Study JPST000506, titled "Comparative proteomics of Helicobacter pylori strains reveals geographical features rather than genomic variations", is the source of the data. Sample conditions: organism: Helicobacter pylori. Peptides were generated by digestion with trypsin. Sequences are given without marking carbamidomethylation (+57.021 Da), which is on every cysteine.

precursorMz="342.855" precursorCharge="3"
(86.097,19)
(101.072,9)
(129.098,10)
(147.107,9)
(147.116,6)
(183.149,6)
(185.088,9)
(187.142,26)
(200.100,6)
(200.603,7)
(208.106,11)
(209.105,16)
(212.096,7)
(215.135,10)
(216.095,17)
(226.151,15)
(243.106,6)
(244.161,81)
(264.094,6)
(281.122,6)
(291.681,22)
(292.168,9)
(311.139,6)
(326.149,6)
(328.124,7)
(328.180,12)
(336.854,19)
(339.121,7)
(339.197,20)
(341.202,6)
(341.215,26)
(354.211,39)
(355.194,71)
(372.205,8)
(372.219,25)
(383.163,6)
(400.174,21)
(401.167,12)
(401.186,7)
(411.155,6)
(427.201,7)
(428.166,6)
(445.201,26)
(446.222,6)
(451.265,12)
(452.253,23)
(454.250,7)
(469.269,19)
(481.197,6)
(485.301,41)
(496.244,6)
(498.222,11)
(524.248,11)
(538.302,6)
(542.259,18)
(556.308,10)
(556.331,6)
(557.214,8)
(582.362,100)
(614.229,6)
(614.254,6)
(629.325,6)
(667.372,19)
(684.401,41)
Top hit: TNQTPIQPK
Est. probability: 99%
Calculated mass: 1025.5506 Da | Explained intensity: 54% | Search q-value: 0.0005 | Observed mass: 1025.543 Da | Residues the ladder does not order: T1-N2, Q3-T4, P8-K9
Peak identities:
86.097 immonium L/I
216.095 b2
226.151 y2-H2O
243.106 internal NQ
244.161 y2
291.681 y5 2+
326.149 b3-H2O
336.854 precursor-H2O 3+
339.197 internal PIQ
354.211 y3-H2O
355.194 y3-NH3
372.219 y3
427.201 b4-H2O
428.166 b4-NH3
445.201 b4
454.250 y8-H2O 2+
485.301 y4
524.248 b5-H2O
542.259 b5
582.362 y5